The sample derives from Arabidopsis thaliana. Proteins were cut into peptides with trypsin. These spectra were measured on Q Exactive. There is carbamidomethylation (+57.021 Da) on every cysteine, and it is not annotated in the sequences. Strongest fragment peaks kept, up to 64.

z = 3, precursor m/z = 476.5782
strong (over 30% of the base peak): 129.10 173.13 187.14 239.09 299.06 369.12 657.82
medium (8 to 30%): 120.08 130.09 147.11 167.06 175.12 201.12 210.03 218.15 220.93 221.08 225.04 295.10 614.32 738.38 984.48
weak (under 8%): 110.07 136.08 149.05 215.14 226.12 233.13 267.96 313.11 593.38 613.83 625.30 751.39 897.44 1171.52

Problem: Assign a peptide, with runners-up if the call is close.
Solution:
#1 LSDKSCYDKIAK	0.99

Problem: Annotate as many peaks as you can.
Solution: y1-H2O at 129.10 | y1-NH3 at 130.09 | Y immonium at 136.08 | y1 at 147.11 | a2 at 173.13 | b2 at 201.12 | y2 at 218.15 | y10++ at 614.32 | y11++ at 657.82 | y7 at 897.44 | y8 at 984.48

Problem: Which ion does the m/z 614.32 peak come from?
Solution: Peak at m/z 614.32, assigned y10++: the last 10 residues (DKSCYDKIAK), charge 2+.

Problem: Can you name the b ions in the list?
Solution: b2.